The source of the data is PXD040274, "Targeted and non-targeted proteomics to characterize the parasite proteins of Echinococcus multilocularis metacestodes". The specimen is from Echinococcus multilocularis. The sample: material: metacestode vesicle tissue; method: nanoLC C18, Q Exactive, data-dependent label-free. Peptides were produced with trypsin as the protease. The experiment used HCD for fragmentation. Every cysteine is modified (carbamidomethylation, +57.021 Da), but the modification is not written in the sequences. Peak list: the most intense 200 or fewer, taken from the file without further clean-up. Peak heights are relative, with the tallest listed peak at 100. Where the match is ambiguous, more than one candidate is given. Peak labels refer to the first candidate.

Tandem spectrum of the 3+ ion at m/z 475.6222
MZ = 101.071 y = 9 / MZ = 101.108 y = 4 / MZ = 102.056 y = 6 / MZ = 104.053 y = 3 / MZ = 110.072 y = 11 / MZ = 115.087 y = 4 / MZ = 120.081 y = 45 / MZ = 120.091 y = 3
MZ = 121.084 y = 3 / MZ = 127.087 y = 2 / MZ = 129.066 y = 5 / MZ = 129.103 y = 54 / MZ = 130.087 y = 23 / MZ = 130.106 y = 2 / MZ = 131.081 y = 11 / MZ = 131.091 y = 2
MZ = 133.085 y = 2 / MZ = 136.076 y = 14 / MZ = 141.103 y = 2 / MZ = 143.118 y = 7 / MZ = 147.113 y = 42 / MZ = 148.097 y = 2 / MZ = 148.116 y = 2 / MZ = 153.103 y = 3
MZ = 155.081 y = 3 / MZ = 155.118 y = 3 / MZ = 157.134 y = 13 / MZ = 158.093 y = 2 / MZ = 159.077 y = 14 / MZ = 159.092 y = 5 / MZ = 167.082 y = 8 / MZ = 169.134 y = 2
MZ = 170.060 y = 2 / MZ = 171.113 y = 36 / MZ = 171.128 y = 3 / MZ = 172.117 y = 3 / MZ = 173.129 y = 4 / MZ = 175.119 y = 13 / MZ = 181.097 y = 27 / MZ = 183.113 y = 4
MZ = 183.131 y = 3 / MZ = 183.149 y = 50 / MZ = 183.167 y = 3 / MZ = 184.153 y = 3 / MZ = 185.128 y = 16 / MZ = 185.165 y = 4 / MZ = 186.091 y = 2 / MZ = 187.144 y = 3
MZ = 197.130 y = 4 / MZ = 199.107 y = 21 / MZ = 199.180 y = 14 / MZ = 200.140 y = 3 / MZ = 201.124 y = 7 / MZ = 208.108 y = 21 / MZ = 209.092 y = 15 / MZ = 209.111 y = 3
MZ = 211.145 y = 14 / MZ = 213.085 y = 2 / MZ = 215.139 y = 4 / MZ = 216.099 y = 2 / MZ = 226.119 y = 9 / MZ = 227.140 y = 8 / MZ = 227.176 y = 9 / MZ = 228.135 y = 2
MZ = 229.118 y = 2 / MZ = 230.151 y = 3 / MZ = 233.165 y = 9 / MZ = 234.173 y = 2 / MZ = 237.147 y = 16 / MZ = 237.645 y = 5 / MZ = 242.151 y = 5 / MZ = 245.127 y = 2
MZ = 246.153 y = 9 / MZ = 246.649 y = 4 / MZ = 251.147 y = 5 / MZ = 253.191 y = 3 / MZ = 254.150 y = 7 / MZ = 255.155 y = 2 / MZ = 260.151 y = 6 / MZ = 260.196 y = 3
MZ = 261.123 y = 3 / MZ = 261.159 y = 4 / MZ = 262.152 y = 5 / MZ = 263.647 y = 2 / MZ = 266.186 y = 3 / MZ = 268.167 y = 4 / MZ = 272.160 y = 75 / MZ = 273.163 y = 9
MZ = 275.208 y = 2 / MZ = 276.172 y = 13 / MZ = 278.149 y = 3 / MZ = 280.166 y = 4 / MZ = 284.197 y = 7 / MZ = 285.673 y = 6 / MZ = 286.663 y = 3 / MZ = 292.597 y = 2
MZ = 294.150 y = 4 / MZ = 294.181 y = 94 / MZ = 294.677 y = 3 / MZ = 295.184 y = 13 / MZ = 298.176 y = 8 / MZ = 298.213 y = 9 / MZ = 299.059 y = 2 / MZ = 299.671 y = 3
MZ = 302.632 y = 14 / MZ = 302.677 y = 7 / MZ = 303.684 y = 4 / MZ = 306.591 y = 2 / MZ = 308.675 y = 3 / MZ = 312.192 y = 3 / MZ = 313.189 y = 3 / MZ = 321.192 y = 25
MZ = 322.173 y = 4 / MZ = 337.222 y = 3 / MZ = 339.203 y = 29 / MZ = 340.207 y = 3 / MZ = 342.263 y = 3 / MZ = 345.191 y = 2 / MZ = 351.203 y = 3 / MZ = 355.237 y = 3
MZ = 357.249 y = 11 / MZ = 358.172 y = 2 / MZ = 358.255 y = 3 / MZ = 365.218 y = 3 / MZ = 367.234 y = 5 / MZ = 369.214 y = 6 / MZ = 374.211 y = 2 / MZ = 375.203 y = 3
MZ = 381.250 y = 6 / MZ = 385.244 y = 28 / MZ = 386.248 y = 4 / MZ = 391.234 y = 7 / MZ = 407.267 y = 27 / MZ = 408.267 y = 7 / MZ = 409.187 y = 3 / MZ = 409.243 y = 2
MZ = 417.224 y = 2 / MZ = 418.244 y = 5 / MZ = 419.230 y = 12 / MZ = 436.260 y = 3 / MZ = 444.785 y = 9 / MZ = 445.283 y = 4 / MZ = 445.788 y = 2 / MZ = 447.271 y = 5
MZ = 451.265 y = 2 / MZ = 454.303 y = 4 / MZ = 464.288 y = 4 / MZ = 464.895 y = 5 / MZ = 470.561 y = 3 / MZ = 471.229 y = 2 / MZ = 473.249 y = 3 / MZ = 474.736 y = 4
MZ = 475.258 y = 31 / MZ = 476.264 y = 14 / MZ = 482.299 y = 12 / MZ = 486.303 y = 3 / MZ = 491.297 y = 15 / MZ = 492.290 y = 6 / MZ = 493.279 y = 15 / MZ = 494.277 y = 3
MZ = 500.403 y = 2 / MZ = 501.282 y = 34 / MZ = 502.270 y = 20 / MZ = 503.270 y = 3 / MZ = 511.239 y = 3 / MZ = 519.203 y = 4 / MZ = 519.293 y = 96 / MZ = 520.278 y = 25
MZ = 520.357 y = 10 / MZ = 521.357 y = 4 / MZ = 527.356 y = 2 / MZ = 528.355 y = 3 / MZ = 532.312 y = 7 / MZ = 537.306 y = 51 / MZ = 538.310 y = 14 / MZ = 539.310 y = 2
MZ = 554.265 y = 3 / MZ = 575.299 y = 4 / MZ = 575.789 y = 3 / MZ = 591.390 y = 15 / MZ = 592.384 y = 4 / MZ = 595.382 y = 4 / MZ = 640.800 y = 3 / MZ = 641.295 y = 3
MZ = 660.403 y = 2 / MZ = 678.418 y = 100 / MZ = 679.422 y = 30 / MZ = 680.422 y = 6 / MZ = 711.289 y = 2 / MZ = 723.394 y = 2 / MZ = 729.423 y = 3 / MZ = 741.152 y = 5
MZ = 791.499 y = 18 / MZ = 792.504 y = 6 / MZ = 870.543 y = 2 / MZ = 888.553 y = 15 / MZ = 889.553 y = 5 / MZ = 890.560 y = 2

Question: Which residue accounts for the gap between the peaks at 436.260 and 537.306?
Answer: The observed gap, 101.046, agrees with the residue mass of threonine (T), 101.048.

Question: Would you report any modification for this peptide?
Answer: Negative.

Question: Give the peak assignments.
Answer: 147.113 y1 +K, 294.181 y2 +F, 407.267 y3 +I, 520.357 y4 +L, 591.390 y5 +A, 678.418 y6 +S, 791.499 y7 +I, 888.553 y8 +P, 444.785 y8^2, 226.119 b2 +QP, 339.203 b3 +I, 436.260 b4 +P, 537.306 b5 +T, 129.103 y1-H2O, 130.087 y1-NH3, 276.172 y2-H2O, 660.403 y6-H2O, 870.543 y8-H2O, 486.303 y9-H2O^2, 208.108 b2-H2O, 209.092 b2-NH3, 321.192 b3-H2O, 322.173 b3-NH3, 418.244 b4-H2O, 419.230 b4-NH3, 519.293 b5-H2O, 520.278 b5-NH3, 729.423 b7-H2O, 101.071 a1, 131.081 int(SA-CO), 157.134 int(AL-CO), 159.077 int(SA), 171.113 int(PT-CO), 173.129 int(IS-CO), 181.097 int(PT-H2O), 183.113 int(IS-H2O), 183.149 int(PI-CO), 185.128 int(AL), 199.107 int(PT), 199.180 int(LI-CO), 201.124 int(IS), 211.145 int(PI), 227.176 int(LI), 233.165 int(IF-CO), 254.150 int(ISA-H2O), 261.159 int(IF), 272.160 int(ISA), 280.166 int(PIS-H2O), 298.176 int(PIS), 298.213 int(ALI), 312.192 int(IPT), 369.214 int(PISA), 385.244 int(ISAL), 409.243 int(PIPT), 445.283 int(ALIF), 482.299 int(PISAL), 595.382 int(PISALI), 101.108 K immonium, 120.081 F immonium, 121.084 F immonium iso1, 130.106 y1-H2O iso1, 131.091 y1-NH3 iso1, 148.116 y1 iso1, 172.117 int(PT-CO) iso1, 184.153 int(PI-CO) iso1, 209.111 b2-H2O iso1, 255.155 int(ISA-H2O) iso1, 273.163 int(ISA) iso1, 295.184 y2 iso1, 340.207 b3 iso1, 386.248 int(ISAL) iso1, 408.267 y3 iso1, 521.357 y4 iso1, 538.310 b5 iso1, 539.310 b5 iso2, 679.422 y6 iso1, 680.422 y6 iso2, 792.504 y7 iso1, 889.553 y8 iso1, 890.560 y8 iso2

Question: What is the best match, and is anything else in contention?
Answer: {"QPIPTPISALIFK": "confident"}

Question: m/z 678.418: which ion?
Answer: m/z 678.418 represents y6, namely the last 6 residues (SALIFK), charge 1+.

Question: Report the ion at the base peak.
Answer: You are looking at y6 at m/z 678.418, which corresponds to the last 6 residues (SALIFK), charge 1+.

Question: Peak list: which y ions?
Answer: y1, y2, y3, y4, y5, y6, y7 and y8.

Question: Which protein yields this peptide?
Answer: Enoyl-[acyl-carrier-protein] reductase, mitochondrial (EmuJ_000727100, A0A068Y8Y4), residues 270 to 282.